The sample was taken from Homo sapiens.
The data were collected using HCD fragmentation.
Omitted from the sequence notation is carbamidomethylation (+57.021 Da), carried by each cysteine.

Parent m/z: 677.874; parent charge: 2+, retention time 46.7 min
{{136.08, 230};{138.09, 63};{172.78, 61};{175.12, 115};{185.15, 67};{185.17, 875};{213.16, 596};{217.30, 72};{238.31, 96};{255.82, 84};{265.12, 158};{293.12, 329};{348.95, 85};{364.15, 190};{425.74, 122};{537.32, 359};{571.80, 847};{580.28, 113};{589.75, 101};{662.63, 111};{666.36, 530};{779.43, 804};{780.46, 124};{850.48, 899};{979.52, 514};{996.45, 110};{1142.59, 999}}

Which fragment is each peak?
175.12: y1
537.32: y4
666.36: y5
779.43: y6
850.48: y7
425.74: y7^2
979.52: y8
1142.59: y9
571.80: y9^2
213.16: b2
185.17: a2
265.12: internal YE-CO
293.12: internal YE
364.15: internal YEA
136.08: imm Y

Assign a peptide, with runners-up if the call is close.
LVYEALEYAKR (confident)

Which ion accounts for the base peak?
Identity of m/z 1142.59: y9 - the last 9 residues (YEALEYAKR), charge 1+.